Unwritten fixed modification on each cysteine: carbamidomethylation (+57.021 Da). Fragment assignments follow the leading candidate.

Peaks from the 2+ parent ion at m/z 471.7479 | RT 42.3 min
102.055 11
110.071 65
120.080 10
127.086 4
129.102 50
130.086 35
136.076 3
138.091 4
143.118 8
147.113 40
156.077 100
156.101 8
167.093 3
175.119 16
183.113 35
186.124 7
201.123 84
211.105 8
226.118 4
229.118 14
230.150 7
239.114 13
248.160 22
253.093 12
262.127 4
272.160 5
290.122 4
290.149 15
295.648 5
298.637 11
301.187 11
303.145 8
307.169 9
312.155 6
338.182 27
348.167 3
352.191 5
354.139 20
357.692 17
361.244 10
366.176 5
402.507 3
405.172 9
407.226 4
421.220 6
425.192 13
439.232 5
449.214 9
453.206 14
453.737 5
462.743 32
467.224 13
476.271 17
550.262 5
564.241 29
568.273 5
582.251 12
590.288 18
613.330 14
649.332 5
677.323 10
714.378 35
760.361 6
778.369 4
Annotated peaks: 147.113 (y1 +K); 248.160 (y2 +T); 361.244 (y3 +I); 476.271 (y4 +D); 613.330 (y5 +H); 307.169 (y5++); 714.378 (y6 +T); 357.692 (y6++); 407.226 (y7++ +V); 229.118 (b2 +EV); 467.224 (b4 +TH); 582.251 (b5 +D); 348.167 (b6++ +I); 129.102 (y1-H2O); 130.086 (y1-NH3); 230.150 (y2-H2O); 211.105 (b2-H2O); 312.155 (b3-H2O); 449.214 (b4-H2O); 564.241 (b5-H2O); 677.323 (b6-H2O); 778.369 (b7-H2O); 102.055 (a1); 201.123 (a2); 439.232 (a4); 462.743 (precursor-H2O++); 239.114 (TH internal); 253.093 (HD internal); 338.182 (VTH internal); 354.139 (THD internal); 366.176 (HDI internal); 453.206 (VTHD internal); 110.071 (imm(H))
Call: EVTHDITK (99%)
PTMs: none; Elemental formula: C40H67N11O15; Bond coverage: 7 of 7; Protein's organism: Homo sapiens; Stretches of unproven order: none

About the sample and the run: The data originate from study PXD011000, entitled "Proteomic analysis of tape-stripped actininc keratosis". Organism(s): Homo sapiens. The sample: material: skin stratum corneum (tape strip); clinical group: normal skin. Digest: trypsin. Instrument used: Q Exactive. Fragmentation used: HCD.